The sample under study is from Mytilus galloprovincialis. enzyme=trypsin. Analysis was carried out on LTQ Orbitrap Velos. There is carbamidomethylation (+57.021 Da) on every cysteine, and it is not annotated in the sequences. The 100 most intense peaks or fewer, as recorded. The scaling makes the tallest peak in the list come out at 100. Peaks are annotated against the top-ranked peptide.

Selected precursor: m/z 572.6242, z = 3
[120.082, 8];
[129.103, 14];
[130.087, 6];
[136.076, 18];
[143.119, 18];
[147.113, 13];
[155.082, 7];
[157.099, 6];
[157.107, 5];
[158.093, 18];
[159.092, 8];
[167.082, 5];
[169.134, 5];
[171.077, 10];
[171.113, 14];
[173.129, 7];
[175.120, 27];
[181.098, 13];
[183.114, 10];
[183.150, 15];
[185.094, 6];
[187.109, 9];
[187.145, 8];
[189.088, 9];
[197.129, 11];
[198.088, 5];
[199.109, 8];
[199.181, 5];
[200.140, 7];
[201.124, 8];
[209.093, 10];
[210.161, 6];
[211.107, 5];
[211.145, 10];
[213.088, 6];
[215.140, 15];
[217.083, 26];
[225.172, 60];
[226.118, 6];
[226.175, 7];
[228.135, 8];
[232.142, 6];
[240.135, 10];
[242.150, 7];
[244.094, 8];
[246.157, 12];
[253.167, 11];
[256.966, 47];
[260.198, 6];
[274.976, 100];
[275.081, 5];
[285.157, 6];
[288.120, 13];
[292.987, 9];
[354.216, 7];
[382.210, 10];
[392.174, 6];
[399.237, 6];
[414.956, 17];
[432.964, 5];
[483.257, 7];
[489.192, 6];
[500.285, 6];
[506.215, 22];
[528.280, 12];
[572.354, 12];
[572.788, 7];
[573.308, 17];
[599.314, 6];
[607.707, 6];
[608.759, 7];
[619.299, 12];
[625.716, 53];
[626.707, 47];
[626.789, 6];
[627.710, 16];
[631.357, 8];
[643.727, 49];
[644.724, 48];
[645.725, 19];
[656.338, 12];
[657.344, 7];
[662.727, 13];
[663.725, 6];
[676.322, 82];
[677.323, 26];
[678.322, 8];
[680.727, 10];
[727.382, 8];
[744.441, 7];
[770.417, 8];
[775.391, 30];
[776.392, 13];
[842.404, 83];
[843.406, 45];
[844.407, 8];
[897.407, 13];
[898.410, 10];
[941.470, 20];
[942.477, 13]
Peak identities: 175.12 y1+ | 232.14 y2+ | 392.17 y3+ | 506.22 y4+ | 619.30 y5+ | 676.32 y6+ | 775.39 y7+ | 399.24 b3+ | 528.28 b4+ | 599.31 b5+ | 656.34 b6+ | 727.38 b7+ | 842.40 b8+ | 941.47 b9+ | 158.09 y1-NH3+ | 489.19 y4-NH3+ | 253.17 b2-NH3+ | 382.21 b3-NH3+ | 500.29 a4+ | 244.09 internal GAD | 285.16 internal GIN | 657.34 b6+ iso1 | 677.32 y6+ iso1 | 678.32 y6+ iso2 | 776.39 y7+ iso1 | 843.41 b8+ iso1 | 844.41 b8+ iso2 | 942.48 b9+ iso1
Best hit: RLEEAGADVVGINCGR
How sure: 99%
Error: +5.1 ppm | Share of listed intensity explained: 34% | Bonds covered: 13 of 15 | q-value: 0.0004 | Order not shown by the fragments: R1-E3